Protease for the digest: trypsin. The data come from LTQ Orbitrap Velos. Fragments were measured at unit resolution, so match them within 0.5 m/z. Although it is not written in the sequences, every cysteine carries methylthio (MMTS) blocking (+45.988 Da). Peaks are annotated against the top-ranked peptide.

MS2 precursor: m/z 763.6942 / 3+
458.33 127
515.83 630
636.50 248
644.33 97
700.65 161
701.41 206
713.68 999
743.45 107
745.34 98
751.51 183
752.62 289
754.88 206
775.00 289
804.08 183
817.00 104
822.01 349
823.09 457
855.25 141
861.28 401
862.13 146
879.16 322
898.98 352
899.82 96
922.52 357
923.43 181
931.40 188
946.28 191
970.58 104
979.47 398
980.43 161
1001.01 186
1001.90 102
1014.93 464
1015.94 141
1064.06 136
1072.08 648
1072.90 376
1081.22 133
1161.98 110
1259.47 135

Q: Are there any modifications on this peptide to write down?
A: No, there is none to report.

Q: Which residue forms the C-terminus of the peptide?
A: Residue: lysine (K).

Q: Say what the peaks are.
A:
1259.47	y11
745.34	y13^2+
931.40	y16^2+
644.33	b6
458.33	b8^2+
515.83	b9^2+
636.50	b11^2+
700.65	b12^2+
822.01	b14^2+
879.16	b15^2+
922.52	b16^2+
979.47	b17^2+
1014.93	b18^2+
1072.08	b19^2+
743.45	y7-NH3
970.58	b17-H2O^2+

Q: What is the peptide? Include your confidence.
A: RAAESERDDLQEEINSNANK (firm)

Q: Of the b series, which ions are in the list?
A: b6, b8, b9, b11, b12, b14, b15, b16, b17, b18 and b19.

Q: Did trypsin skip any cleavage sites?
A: Missed cleavage count: 2; located after R1 and R7.

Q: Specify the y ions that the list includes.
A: y11, y13 and y16.

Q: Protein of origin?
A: Myosin heavy chain, non-muscle (BEMITA_LOCUS4363, A0A9P0CAJ2), residues 1703 to 1722.